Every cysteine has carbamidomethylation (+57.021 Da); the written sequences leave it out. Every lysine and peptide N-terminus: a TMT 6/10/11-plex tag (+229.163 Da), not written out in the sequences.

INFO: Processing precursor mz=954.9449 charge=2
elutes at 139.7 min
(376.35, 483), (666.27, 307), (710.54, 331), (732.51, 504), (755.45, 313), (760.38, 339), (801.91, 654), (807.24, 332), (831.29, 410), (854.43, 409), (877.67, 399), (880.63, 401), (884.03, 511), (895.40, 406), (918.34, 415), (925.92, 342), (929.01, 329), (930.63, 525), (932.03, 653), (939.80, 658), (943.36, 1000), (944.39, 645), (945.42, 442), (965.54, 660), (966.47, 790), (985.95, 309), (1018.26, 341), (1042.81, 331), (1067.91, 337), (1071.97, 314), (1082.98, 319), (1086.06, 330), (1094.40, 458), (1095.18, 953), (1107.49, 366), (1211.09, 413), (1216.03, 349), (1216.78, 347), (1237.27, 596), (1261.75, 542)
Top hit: FEGMGVDLFGECYR 0.60
Neutral mass: 1907.875 Da
Peak assignments: y6 at 831.29; b7 at 965.54

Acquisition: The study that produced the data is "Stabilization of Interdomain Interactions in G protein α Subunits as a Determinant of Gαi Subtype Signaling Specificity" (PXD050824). The sample originates from Homo sapiens. The proteins had been digested by trypsin. Fragmentation: CID; instrument: Orbitrap Fusion. Expect fragment mass errors of up to 0.5 m/z.